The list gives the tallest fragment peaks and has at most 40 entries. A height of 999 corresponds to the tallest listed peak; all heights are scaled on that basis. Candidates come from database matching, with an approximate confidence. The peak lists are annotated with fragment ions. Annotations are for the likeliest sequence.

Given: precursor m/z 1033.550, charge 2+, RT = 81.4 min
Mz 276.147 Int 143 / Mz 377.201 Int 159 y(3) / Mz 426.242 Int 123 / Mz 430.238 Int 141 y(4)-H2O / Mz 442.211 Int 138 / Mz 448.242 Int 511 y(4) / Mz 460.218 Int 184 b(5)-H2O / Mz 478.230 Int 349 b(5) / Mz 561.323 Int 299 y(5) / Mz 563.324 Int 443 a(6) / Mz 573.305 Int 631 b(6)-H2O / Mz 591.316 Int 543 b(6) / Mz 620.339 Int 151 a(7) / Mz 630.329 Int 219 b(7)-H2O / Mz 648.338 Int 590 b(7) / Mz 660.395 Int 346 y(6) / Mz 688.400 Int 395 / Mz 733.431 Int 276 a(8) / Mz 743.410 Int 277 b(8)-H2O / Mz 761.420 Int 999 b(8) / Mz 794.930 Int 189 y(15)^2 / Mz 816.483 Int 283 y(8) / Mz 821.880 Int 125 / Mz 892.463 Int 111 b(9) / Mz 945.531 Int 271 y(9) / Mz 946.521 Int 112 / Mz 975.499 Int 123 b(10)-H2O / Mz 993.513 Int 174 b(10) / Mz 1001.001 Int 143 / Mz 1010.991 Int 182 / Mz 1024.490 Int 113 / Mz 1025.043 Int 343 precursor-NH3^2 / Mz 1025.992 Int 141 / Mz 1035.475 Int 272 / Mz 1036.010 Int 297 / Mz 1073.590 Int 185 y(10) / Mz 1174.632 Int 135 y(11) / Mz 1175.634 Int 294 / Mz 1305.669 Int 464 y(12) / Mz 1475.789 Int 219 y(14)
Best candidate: FGTTAIGIMTQEGVVLATEK (prob. 0.99)
Modified residues: none | Chemical formula: C91H152N22O30S | Theoretical neutral mass: 2065.0765 Da | Share of listed intensity explained: 78% | Bonds covered: 12 of 19 | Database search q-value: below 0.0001 | Precursor neutral mass: 2065.085 Da | Order taken from the database: F1-A5, G13-V14, T18-K20

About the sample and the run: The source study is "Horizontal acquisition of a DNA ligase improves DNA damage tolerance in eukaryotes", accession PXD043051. Species: Adineta vaga. Recorded for this sample: material: whole animal soluble protein extract. Proteins were cut into peptides with trypsin. For these measurements the instrument was timsTOF Pro.